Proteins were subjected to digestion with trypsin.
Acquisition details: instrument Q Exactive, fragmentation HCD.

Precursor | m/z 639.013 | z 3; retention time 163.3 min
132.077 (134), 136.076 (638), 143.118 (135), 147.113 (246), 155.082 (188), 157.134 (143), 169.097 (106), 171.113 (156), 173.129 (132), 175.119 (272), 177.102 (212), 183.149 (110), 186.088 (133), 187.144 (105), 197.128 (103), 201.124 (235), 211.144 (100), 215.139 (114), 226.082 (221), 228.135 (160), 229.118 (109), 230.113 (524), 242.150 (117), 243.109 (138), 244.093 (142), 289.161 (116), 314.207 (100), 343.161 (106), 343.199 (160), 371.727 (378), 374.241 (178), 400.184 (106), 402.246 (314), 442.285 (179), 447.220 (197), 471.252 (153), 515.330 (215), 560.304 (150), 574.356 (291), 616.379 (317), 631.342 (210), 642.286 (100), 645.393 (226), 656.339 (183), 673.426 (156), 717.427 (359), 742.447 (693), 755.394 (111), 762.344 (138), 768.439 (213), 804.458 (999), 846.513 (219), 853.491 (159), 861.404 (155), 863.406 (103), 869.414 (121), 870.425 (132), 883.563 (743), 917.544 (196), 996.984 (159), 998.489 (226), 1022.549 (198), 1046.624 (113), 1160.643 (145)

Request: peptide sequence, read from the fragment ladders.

In neutral form, the 3+ precursor at m/z 639.013 has a mass of 1914.017 Da.

Starting from water plus a proton (19.018), the y series reads from the C-terminus:
y1 175.119: +156.101 = R
y2 289.161: +114.042 = N
y3 402.246: +113.085 = L/I
y4 515.330: +113.084 = L/I
y5 616.379: +101.049 = T
y6 717.427: +101.048 = T
y7 804.458: +87.031 = S
y8 917.544: +113.086 = L/I
Step from the last y ion to MH+: 997.48 = a stretch of undetermined residues

The b ions, taken from the N-terminus, build up from a proton (1.007):
b2 230.113: +229.106 = a gap, perhaps Q + T
b3 343.199: +113.086 = L/I
b4 471.252: +128.053 = Q
b6 656.339: +185.087 = a gap, perhaps A + N, or G + Q
b7 755.394: +99.055 = V
b8 870.425: +115.031 = D
b9 998.489: +128.064 = Q

That gives [229.106 Da]LQ[185.087 Da]VDQLSTTLLNR; these steps do not settle the rest. Read L as L or I.

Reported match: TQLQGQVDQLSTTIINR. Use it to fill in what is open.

229.106 Da is TQ, whose residues add up to 229.106.
185.087 Da is GQ, whose residues add up to 185.080.
Whole peptide: calculated 1914.017 Da, measured 1914.017.

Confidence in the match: 99%
Annotation:
y1 175.119
b2 230.113
y2 289.161
int. QVD 343.161
b3 343.199
int. GQVD 400.184
y3 402.246
b4 471.252
y4 515.330
y5 616.379
b6 656.339
y6 717.427
b7 755.394
y7 804.458
b8 870.425
y8 917.544
b9 998.489
Likely co-fragmented peptide: NQGGLGDINYPLVADLKK, charge 3, m/z 639.01; its peaks: y1 147.113, b2 243.109, y5 574.356, b7 642.286, y6 673.426, b9 869.414, y8 883.563, y9 1046.624